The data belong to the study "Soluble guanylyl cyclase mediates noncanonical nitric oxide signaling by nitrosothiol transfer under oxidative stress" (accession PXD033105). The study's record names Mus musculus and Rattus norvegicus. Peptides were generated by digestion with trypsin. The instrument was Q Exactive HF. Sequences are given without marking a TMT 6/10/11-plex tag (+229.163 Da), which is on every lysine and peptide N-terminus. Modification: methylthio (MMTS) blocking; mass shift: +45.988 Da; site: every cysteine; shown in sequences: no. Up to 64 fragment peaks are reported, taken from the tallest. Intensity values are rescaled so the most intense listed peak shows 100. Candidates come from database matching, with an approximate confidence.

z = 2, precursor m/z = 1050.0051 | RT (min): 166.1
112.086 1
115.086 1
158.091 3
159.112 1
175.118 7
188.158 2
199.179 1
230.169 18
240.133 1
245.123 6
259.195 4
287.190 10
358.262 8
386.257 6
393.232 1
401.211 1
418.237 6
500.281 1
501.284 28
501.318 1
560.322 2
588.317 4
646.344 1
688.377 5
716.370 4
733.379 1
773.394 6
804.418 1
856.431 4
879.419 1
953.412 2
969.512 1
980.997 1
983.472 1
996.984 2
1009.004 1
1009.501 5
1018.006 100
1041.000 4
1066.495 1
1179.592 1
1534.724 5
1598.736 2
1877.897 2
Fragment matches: y1+ +R = 175.118, y4+ +GVS = 418.237, y6+ +VE = 646.344, y7+ +S = 733.379, y8+ +A = 804.418, y9+ +C = 953.412, y10+ +L = 1066.495, y15+ = 1598.736, b1+ +G = 287.190, b2+ +V = 386.257, b3+ +D = 501.284, b4+ +S = 588.317, b5+ +Q = 716.370, b6+ +G = 773.394, y1-NH3+ = 158.091, y2-NH3+ = 245.123, y4-NH3+ = 401.211, b7-CH4SO+ = 856.431, b8-CH4SO+ = 969.512, b13-H2O+ = 1534.724, a1+ = 259.195, a2+ = 358.262, a4+ = 560.322, a5+ = 688.377, p-CH4SO++ = 1018.006, p-H2O++ = 1041.000, Imm-R-NH3 = 112.086, cleaved tag = 230.169
Possible peptides:
* GVDSQGM(ox)LLCASVEGVSR - 99%
Modifications: oxidation on M7
Monoisotopic mass: 2098.0060 Da
Mass error: -4.9 ppm
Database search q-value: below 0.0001
Stretches of unproven order: M7-L8, V13-E14, G15-S17